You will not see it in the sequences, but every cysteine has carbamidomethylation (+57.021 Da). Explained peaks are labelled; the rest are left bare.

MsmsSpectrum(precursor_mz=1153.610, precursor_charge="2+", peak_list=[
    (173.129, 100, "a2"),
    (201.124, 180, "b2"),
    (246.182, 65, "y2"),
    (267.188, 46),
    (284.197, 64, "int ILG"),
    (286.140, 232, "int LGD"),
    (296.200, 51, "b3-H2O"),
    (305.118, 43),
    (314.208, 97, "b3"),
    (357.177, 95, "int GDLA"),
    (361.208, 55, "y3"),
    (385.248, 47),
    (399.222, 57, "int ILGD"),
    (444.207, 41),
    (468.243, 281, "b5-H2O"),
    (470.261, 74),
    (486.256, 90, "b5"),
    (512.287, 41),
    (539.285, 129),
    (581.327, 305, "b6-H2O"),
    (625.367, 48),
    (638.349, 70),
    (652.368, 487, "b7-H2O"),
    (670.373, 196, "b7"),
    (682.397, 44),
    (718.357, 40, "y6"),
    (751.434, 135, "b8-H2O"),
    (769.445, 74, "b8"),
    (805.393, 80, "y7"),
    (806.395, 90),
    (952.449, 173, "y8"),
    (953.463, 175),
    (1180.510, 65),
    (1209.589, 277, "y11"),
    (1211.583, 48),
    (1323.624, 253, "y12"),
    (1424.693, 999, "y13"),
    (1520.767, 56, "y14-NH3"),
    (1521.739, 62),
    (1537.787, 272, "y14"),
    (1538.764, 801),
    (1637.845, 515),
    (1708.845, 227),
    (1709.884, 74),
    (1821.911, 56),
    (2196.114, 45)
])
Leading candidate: SILGDLAVLTNGTVFSDELDVK
How sure: 99%
Alternative assignments: none close
Residues the ladder does not order: S1-I2, G4-D5, L6-A7, G12-V14, D17-L19, V21-K22

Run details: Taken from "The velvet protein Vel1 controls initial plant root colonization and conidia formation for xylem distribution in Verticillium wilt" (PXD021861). The sample analysed here came from Verticillium dahliae JR2. Experimental condition: strain: JR2; material: mycelium; medium: potato dextrose medium; time: 72 h growth; extract: GFP-Trap affinity pull-down. The peptides result from digestion with trypsin. The experiment used Q Exactive HF as its mass spectrometer. Charge deconvolution was applied to those fragments whose charge was readable.